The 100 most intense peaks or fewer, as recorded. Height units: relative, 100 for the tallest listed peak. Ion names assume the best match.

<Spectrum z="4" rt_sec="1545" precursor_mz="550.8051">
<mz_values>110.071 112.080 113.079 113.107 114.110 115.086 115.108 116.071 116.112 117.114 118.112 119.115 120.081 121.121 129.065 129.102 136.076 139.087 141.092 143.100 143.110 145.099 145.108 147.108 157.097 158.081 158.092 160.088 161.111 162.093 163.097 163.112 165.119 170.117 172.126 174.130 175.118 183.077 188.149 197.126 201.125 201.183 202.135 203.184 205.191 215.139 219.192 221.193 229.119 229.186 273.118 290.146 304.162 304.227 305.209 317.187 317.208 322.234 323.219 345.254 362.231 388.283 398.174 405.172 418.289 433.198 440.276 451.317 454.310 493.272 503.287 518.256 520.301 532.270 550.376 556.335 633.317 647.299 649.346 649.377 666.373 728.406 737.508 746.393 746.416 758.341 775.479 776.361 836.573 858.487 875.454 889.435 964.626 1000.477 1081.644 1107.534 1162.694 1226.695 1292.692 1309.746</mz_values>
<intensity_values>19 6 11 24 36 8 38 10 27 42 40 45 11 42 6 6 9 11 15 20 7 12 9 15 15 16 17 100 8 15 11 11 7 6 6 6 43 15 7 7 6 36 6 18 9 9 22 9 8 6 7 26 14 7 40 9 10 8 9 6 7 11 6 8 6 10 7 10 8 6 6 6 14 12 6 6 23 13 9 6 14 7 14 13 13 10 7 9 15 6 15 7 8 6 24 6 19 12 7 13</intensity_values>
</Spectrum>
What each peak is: y1 +R 175.118; y2 +E 304.162; y3 +E 433.198; y4 +V 532.270; y5 +T 633.317; y6 +L 746.393; y7 +E 875.454; y11(2+) 647.299; b1 +(itraq8)-K(itraq8) 737.508; b2 +V 836.573; b3(2+) +A 454.310; b4 +G 964.626; b5(2+) +M(ox) 556.335; b6 +D 1226.695; y1-NH3 158.092; y6-H2O 728.406; b6-CH4SO 1162.694; tag ion 305.209; reporter 113.107; reporter 114.110; reporter 115.108; reporter 116.112; reporter 117.114; reporter 118.112; reporter 119.115; reporter 121.121
Assignment: (itraq8)-K(itraq8)VAGM(ox)DVELTVEER
Posterior probability: 0.99
PTMs: an iTRAQ 8-plex tag on the N-terminus, an iTRAQ 8-plex tag on K1 and oxidation on M5
Calculated mass: 2199.2030 Da
Mass error: -5.3 ppm
Matched intensity: 41%
Cleavages seen: 13 of 13
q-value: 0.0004
Protein match: 14-3-3 protein epsilon (Ywhae, P62259)
Species: Mus musculus
Neutral mass: 2199.191 Da
Order not shown by the fragments: none

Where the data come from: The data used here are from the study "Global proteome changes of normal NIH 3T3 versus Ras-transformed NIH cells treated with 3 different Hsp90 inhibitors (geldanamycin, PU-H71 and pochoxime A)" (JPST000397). The sample was obtained from Mus musculus. Sample details: material: cultured fibroblast cells; time: 24 h treatment; medium: DMEM with 10% fetal bovine serum; mixed in run: normal NIH-3T3 and Ras-transformed NIH-3T3 cells treated with vehicle (DMSO), geldanamycin, PU-H71 or pochoxime A. The protein sample was treated with trypsin for digestion. MS instrument: TripleTOF 5600.